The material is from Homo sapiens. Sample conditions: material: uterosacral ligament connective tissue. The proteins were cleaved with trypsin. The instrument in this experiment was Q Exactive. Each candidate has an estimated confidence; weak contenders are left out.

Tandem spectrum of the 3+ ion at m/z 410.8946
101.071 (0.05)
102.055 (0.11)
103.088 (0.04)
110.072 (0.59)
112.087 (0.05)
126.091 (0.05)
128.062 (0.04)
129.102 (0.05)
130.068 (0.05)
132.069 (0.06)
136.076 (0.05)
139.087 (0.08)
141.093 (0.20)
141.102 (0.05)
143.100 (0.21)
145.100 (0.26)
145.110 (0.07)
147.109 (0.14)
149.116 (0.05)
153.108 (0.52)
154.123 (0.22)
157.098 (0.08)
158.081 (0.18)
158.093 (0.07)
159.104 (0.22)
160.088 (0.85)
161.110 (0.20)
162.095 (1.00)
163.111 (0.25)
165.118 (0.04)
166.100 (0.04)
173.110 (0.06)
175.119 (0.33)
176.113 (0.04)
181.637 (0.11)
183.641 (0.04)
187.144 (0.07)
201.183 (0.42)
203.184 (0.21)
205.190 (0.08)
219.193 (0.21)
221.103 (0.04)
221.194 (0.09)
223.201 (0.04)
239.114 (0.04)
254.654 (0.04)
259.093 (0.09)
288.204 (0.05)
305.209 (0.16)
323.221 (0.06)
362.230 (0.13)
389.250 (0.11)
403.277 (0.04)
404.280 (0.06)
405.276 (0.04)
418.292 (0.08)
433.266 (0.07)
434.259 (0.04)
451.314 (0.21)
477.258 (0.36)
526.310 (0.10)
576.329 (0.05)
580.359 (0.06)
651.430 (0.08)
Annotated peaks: imm(H) = 110.072, b2 = 477.258, y1 = 175.119, b1 = 362.230, imm(E) = 102.055, y3 = 389.250, y4 = 526.310, y1-NH3 = 158.093, y2 = 288.204, imm(R-NH3) = 112.087, b3 = 576.329, y4-H2O 2+ = 254.654
Candidates, best first:
  [+304.2054]-GDVEHTIR - very high
Modifications: an iTRAQ 8-plex tag on the N-terminus; Elemental formula: C45[13C]7H87N16[15N]O17; Precursor error: -4.2 ppm; Matched intensity: 21%; Backbone bonds with an ion: 7 of 7; Source protein: GMP reductase 2 (GMPR2, Q9P2T1); Position in protein: 299-306; Species: Homo sapiens; Measured neutral mass: 1229.662 Da; Order not shown by the fragments: none